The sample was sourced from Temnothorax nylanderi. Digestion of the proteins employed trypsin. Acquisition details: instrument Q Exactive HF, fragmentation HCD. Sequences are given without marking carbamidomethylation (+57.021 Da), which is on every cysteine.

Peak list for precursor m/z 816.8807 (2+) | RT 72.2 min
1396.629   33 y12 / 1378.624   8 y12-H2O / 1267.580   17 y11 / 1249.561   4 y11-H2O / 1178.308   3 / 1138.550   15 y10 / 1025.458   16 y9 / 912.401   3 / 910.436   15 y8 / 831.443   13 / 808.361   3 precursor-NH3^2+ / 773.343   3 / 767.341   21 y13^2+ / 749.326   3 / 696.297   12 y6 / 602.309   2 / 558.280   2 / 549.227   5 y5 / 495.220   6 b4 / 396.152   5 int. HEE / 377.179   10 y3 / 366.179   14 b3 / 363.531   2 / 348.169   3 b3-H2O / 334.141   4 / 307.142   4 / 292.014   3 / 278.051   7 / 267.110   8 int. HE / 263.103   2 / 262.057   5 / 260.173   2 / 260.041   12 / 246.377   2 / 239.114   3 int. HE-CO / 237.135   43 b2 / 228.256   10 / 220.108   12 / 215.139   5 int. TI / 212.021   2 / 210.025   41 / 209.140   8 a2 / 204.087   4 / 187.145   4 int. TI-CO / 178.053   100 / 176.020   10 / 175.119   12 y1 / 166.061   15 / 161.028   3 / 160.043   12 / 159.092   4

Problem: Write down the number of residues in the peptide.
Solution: A total of 14 residues.

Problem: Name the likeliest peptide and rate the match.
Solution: {"VHEELDTIFGDSDR": "99%"}